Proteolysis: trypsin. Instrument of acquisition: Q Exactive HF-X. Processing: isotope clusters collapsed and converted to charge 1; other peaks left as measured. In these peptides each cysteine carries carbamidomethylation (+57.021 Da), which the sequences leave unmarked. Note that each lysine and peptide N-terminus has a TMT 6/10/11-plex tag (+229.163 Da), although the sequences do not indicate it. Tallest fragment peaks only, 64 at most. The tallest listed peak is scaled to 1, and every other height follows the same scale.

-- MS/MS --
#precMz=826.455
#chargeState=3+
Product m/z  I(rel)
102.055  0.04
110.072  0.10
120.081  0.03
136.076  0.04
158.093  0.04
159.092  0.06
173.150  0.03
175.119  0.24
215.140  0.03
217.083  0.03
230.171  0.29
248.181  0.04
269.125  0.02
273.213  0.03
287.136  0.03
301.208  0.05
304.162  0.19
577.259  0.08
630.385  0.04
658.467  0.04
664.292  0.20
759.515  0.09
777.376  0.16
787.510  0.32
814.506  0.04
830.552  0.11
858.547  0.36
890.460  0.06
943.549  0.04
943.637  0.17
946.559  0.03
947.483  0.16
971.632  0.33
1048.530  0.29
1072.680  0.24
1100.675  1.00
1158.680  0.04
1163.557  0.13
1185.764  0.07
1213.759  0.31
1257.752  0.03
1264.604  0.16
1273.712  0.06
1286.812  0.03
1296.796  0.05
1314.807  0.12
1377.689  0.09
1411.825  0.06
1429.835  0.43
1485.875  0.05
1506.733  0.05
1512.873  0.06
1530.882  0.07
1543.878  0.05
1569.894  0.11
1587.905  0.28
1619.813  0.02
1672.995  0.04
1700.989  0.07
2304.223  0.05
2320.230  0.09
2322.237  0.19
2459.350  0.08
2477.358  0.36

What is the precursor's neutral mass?
2476.343 Da [(m/z − 1.00728) × 3].

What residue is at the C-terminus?
Arginine, R.

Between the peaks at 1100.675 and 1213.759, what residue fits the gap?
Gap 113.084: leucine or isoleucine (L/I), residue mass 113.084.

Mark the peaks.
102.055 = Imm-E, 158.093 = y1-NH3, 175.119 = y1, 215.140 = internal LT, 217.083 = internal TD, 230.171 = tag ion, 273.213 = a1, 287.136 = y2-NH3, 301.208 = b1, 304.162 = y2, 577.259 = y5, 658.467 = b2, 664.292 = y6, 759.515 = a3, 777.376 = y7, 787.510 = b3, 830.552 = a4, 858.547 = b4, 890.460 = y8, 943.637 = a5, 947.483 = y9, 971.632 = b5, 1048.530 = y10, 1072.680 = a6, 1100.675 = b6, 1163.557 = y11, 1185.764 = a7, 1213.759 = b7, 1264.604 = y12, 1286.812 = a8, 1296.796 = b8-H2O, 1314.807 = b8, 1377.689 = y13, 1411.825 = b9-H2O, 1429.835 = b9, 1506.733 = y14, 1512.873 = b10-H2O, 1530.882 = b10, 1569.894 = b11-H2O, 1587.905 = b11, 1619.813 = y15, 1672.995 = a12, 1700.989 = b12, 2477.358 = parent

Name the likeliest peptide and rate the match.
AKEALELTDTGLLSGSEER (confident, 99%)

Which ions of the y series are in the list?
y1, y2, y5, y6, y7, y8, y9, y10, y11, y12, y13, y14 and y15.

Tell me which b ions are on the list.
b1, b2, b3, b4, b5, b6, b7, b8, b9, b10, b11 and b12.

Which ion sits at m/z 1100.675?
m/z 1100.675 corresponds to b6, i.e. the first 6 residues (AKEALE), charge 1+.